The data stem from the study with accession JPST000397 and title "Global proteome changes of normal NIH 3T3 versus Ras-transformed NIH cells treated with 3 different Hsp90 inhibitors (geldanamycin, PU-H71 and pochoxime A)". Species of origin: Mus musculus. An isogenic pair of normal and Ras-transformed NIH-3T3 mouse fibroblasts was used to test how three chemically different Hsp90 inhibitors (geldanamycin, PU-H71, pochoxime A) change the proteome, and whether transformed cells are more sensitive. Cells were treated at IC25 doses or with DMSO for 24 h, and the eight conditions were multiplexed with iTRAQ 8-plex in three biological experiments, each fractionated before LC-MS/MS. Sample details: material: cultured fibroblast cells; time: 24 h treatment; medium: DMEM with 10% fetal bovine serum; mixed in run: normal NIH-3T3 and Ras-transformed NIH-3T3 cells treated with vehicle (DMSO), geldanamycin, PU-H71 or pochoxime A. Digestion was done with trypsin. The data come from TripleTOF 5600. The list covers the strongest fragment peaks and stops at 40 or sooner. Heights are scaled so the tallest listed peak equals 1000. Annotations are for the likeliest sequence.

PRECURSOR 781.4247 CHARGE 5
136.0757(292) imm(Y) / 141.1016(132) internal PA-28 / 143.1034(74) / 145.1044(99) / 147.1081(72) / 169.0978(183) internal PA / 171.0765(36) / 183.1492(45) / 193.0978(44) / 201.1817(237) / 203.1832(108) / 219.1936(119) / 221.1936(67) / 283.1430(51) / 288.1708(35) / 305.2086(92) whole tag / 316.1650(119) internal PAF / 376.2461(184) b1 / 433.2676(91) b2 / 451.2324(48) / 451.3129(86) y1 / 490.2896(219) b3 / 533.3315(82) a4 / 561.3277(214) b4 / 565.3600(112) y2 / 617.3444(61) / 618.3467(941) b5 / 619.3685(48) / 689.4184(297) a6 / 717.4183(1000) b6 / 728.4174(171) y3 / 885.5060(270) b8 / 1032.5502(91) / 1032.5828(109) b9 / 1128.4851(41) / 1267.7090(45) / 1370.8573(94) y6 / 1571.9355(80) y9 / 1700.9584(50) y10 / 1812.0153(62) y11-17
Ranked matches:
1) (+304.21)-AGGAGVPAFYTSTGYGTLVQEGGSPIK(+304.21)YNK(+304.21), probability 90%
Molecular formula: C156[13C]21H276N43[15N]3O52; Calculated monoisotopic mass: 3902.0982 Da; Protein: Succinyl-CoA:3-ketoacid coenzyme A transferase 1, mitochondrial (Oxct1, Q9D0K2); Protein positions: 147-176; Taxon: Mus musculus